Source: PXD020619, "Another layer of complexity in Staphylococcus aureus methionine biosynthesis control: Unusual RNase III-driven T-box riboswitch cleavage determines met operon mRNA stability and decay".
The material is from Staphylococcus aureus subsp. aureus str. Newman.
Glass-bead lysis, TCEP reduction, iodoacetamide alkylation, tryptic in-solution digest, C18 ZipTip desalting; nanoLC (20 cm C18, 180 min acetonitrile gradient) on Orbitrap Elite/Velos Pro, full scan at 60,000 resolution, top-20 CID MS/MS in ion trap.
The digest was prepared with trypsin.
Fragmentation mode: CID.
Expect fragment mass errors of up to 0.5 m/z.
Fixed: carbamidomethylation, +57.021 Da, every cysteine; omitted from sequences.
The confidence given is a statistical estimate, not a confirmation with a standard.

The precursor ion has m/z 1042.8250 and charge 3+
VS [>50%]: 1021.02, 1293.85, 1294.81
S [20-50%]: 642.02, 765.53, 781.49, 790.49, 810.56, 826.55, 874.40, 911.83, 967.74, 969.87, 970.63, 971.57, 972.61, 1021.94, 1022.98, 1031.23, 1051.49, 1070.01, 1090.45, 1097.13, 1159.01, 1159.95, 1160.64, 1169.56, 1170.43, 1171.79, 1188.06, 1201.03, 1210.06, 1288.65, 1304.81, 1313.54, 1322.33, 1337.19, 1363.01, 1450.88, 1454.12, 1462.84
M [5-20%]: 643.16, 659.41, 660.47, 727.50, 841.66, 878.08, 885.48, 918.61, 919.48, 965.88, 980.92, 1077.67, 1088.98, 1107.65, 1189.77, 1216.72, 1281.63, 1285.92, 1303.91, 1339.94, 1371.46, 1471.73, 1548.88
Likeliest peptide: TVTFVELPGDEEESYQIVGSAESDAFNGK[Label:13C(6)15N(2)], outside chance
Fragment assignments: 1090.45: y11+ | 1339.94: y25++ | 790.49: b7+ | 969.87: y18++ or b17++